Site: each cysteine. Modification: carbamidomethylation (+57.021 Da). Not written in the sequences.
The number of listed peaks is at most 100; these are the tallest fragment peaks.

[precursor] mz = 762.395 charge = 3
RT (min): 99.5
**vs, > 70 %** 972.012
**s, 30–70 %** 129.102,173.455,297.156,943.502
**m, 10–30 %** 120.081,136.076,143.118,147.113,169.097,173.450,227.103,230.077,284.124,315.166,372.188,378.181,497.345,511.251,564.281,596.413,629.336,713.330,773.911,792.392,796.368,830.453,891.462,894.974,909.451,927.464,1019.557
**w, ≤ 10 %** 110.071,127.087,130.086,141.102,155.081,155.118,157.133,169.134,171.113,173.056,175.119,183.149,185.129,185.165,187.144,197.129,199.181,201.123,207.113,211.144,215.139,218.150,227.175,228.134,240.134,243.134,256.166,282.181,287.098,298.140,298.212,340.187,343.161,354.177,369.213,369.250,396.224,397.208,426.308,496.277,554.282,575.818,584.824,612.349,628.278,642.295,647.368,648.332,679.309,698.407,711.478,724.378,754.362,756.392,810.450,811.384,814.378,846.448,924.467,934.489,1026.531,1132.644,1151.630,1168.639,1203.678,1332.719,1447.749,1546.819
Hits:
#1 GDGIGPEIVDEAIKVLDSVCAK (0.99)
Modified residues: only the fixed ones; Formula: C98H165N25O35S; Monoisotopic mass: 2284.1621 Da; Share of listed intensity explained: 45%
Peak assignments:
m/z 972.012: y18 2+
m/z 943.502: y17 2+
m/z 129.102: y1-H2O
m/z 315.166: a4
m/z 230.077: b3
m/z 830.453: y15 2+
m/z 284.124: internal-GPE
m/z 1019.557: y9
m/z 891.462: y8
m/z 773.911: y14 2+
m/z 792.392: y7
m/z 564.281: y5
m/z 378.181: y3
m/z 894.974: y16 2+
m/z 147.113: y1
m/z 679.309: y6
m/z 1132.644: y10
m/z 1447.749: y13
m/z 724.378: y13 2+
m/z 343.161: b4
m/z 228.134: internal-GIG
m/z 397.208: internal-IGPE
m/z 173.056: b2
m/z 340.187: internal-PEI
m/z 218.150: y2
m/z 201.123: y2-NH3
m/z 756.392: precursor-H2O 3+
m/z 1203.678: y11
m/z 1332.719: y12
m/z 1546.819: y14
m/z 934.489: y17-H2O 2+
m/z 554.282: internal-PEIVD
m/z 130.086: y1-NH3

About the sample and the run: Organisms in this study: Sulfurospirillum multivorans and Sulfurospirillum cavolei NBRC 109482. Sample details: material: cells; extract: crude extract, short SDS gel cleanup. Proteolytic enzyme: trypsin. Mass spectrometer: Orbitrap Fusion. Fragmentation method: HCD.